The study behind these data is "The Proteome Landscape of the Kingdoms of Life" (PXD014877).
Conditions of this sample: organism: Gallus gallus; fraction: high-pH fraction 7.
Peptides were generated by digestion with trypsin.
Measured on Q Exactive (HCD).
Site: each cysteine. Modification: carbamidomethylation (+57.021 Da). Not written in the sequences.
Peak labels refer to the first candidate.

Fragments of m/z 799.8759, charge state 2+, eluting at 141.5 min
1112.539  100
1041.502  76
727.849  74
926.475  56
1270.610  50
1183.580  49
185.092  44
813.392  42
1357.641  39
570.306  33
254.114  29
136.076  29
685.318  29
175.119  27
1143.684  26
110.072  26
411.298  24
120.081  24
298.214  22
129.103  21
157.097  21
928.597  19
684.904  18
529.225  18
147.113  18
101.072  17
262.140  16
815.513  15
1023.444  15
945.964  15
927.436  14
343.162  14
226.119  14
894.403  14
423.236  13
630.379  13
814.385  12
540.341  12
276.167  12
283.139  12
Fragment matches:
m/z 175.119: y1
m/z 276.167: y2
m/z 423.236: y3
m/z 570.306: y4
m/z 813.392: y6
m/z 926.475: y7
m/z 1041.502: y8
m/z 1112.539: y9
m/z 1183.580: y10
m/z 1270.610: y11
m/z 1357.641: y12
m/z 727.849: y13^2
m/z 157.097: SP-CO internal
m/z 185.092: SP internal
m/z 343.162: PSSA internal
m/z 529.225: PSSAAD internal
m/z 101.072: Imm-Q
m/z 120.081: Imm-F
Peptide matches:
- GSPSSAADLQDFFTR (99%)
Calculated monoisotopic mass: 1597.7372 Da
Precursor mass error: -0.0 ppm
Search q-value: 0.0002
Species: Gallus gallus
Observed mass: 1597.737 Da
Order not fixed by the main ion series: G1-S2, Q10-D11